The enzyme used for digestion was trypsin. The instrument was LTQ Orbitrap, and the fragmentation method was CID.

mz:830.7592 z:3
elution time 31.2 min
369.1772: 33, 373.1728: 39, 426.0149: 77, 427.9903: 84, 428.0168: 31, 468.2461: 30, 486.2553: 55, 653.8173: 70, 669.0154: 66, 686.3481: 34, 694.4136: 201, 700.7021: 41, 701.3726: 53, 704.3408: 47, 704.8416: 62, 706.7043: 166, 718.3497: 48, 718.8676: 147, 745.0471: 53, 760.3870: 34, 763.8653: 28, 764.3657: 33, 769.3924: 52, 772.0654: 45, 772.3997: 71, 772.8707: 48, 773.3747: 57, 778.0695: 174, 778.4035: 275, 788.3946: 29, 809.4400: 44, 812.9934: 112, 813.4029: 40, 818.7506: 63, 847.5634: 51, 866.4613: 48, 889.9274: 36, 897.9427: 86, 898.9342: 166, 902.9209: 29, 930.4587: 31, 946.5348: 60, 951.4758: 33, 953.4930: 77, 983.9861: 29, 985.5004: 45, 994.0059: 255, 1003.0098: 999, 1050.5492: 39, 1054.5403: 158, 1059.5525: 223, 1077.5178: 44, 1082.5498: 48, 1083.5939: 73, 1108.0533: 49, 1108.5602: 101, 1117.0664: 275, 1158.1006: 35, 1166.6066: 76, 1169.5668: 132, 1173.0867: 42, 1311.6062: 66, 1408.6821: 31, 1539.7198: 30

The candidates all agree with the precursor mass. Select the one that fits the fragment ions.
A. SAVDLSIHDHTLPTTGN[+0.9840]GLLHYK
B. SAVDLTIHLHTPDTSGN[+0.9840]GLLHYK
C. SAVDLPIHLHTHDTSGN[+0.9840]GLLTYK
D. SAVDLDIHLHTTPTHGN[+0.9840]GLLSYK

C. Totals of matched b and y ions: 6 for A, 6 for B, 22 for C and 6 for D.

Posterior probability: 0.99
Peak identities: b4 373.1728; b5-H2O 468.2461; b5 486.2553; y12^2+ 653.8173; y6 694.4136; y13^2+ 704.3408; y13^2+ M+1 704.8416; b13^2+ 718.8676; y20^3+ 745.0471; b14-H2O^2+ 760.3870; y14-H2O^2+ 763.8653; y14-H2O^2+ M+1 764.3657; b14^2+ 769.3924; y14^2+ 772.8707; y14^2+ M+1 773.3747; y21^3+ 778.0695; y21^3+ M+1 778.4035; y7 809.4400; y8 866.4613; b17-H2O^2+ 889.9274; y16^2+ 897.9427; b17^2+ 898.9342; b9 946.5348; y9 953.4930; b19^2+ 983.9861; y18-H2O^2+ 994.0059; y18^2+ 1003.0098; y19-H2O^2+ 1050.5492; y10 1054.5403; y19^2+ 1059.5525; b10 1083.5939; y20-H2O^2+ 1108.0533; y20-NH3^2+ 1108.5602; y20^2+ 1117.0664; y21^2+ 1166.6066; y11 1169.5668